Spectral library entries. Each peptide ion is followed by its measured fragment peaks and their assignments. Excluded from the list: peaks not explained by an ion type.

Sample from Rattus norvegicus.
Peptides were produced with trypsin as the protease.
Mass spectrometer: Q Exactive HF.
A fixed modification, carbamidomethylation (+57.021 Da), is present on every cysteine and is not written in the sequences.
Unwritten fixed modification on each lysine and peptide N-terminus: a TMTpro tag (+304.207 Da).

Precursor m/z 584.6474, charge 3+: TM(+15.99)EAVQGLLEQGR
158.092 6 y1-NH3
175.119 15 y1
186.087 7 internal QG
228.134 4 internal VQ
232.140 7 y2
243.134 4 internal LE
277.085 3 internal M(+15.99)E
299.170 6 internal AVQ
305.214 8 whole tag
343.172 5 y3-NH3
360.199 17 y3
406.262 16 b1
489.241 25 y4
535.286 23 b2-H2O
553.297 31 b2
602.325 37 y5
618.341 25 b3-CH4SO
654.345 7 a3
664.329 4 b3-H2O
682.340 100 b3
689.378 18 b4-CH4SO
715.409 15 y6
725.382 9 a4
753.376 73 b4
772.431 81 y7
788.447 8 b5-CH4SO
824.449 5 a5
852.445 19 b5
882.478 16 y8-H2O
883.462 30 y8-NH3
900.489 57 y8
999.558 20 y9
1037.525 15 b7
How sure: 0.99

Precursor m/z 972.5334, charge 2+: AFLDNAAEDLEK
120.081 3 imm(F)
305.214 14 whole tag
348.257 8 a1
376.251 23 b1
451.320 33 y1
495.325 4 a2
523.320 21 b2
580.362 11 y2
608.411 3 a3
636.404 8 b3
693.447 22 y3
751.431 27 b4
808.473 12 y4
865.473 16 b5
908.515 4 a6
936.510 11 b6
937.514 17 y5
1008.552 27 y6
1079.591 8 y7
1136.590 10 b8
1193.633 17 y8
1234.599 3 b9-NH3
1251.617 23 b9
1364.702 8 b10
1421.738 7 y10
1493.743 12 b11
1568.813 7 y11
1944.049 100 precursor
How sure: 0.99

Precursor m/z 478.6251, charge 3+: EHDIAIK
110.071 27 imm(H)
253.093 3 internal HD
305.214 5 whole tag
406.262 2 a1
434.257 24 b1
451.320 29 y1
543.321 11 a2
564.404 16 y2
571.316 31 b2
635.441 18 y3
658.348 3 a3
668.332 3 b3-H2O
686.342 100 b3
748.525 3 y4
771.432 13 a4
799.426 8 b4
863.551 1 y5
870.463 6 b5
How sure: 0.99

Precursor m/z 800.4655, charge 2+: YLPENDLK
136.076 14 imm(Y)
305.214 24 whole tag
440.283 17 a1
451.320 51 y1
456.172 5 internal PEND
468.278 62 b1
553.367 9 a2
564.404 23 y2
679.431 7 y3
793.475 10 y4
807.455 7 b4
1019.570 74 y6
1036.528 21 b6
1132.655 17 y7
1149.612 8 b7
1599.926 100 precursor
How sure: 0.99

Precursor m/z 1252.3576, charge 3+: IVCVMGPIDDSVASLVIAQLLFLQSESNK
120.081 15 imm(F)
305.215 18 whole tag
313.188 10 internal IAQ
355.233 10 internal QLL
418.298 23 b1
451.319 94 y1
517.367 16 b2
565.364 15 y2
652.394 31 y3
677.400 11 b3
776.465 49 b4
781.437 16 y4
868.470 61 y5
907.505 100 b5
964.527 65 b6
979.502 18 y6-NH3
996.529 28 y6
1109.613 35 y7
1174.662 44 b8
1256.682 42 y8
1369.761 25 y9
1473.735 32 b11-H2O
1491.747 69 b11
1572.810 61 b12-H2O
1590.816 29 b12
1843.962 45 b15-H2O
1961.050 20 b16
How sure: 0.99